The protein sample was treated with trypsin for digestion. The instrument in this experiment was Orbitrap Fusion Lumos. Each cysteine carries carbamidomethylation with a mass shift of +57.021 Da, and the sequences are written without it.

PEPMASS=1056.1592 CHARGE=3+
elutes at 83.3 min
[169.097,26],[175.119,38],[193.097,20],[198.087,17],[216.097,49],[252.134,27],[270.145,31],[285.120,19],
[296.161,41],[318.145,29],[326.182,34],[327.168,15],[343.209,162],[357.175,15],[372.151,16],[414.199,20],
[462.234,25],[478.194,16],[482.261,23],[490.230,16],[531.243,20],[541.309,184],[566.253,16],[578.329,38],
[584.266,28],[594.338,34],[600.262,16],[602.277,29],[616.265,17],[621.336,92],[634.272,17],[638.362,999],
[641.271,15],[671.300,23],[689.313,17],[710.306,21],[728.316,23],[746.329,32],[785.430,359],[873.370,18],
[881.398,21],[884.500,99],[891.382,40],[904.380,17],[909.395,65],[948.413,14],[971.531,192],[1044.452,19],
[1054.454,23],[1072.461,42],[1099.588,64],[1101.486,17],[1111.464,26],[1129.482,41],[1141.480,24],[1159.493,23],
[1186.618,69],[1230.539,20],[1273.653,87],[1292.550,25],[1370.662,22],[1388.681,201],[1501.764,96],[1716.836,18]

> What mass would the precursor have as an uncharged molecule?
That works out to 3165.456 Da: (m/z − 1.00728) × 3.

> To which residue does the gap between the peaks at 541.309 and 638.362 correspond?
The gap amounts to 97.053; the matching residue is proline (P) at residue mass 97.053.

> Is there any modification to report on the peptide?
Nope.

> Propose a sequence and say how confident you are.
GYPATGSSTSGYYSASQLDSSQSVFPPTPAR, probability 0.99

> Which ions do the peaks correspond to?
| m/z | ion |
|---|---|
| 169.097 | int. PA |
| 175.119 | y1 |
| 193.097 | a2 |
| 198.087 | int. SQ-H2O |
| 216.097 | int. SQ |
| 252.134 | int. PAT-H2O |
| 270.145 | int. PAT |
| 296.161 | int. PPT |
| 318.145 | b3 |
| 326.182 | y3-NH3 |
| 327.168 | int. PATG |
| 343.209 | y3 |
| 357.175 | int. QLD |
| 414.199 | int. PATGS |
| 462.234 | a5 |
| 490.230 | b5 |
| 541.309 | y5 |
| 621.336 | y6-NH3 |
| 638.362 | y6 |
| 785.430 | y7 |
| 881.398 | a10 |
| 884.500 | y8 |
| 891.382 | b10-H2O |
| 909.395 | b10 |
| 948.413 | b11-H2O |
| 971.531 | y9 |
| 1099.588 | y10 |
| 1101.486 | a12 |
| 1111.464 | b12-H2O |
| 1129.482 | b12 |
| 1186.618 | y11 |
| 1273.653 | y12 |
| 1292.550 | b13 |
| 1370.662 | y13-H2O |
| 1388.681 | y13 |
| 1501.764 | y14 |

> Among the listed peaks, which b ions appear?
b3, b5, b10, b12 and b13.

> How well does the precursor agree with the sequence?
The calculated m/z comes out at 1056.1582, for an error of +1.0 ppm.

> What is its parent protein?
Uncharacterized protein (g.32133, A0A1B6GX85, Cuerna arida), residues 77 to 107.

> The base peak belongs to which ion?
The peak at m/z 638.362 is the ion y6, which here means the last 6 residues (PPTPAR), charge 1+.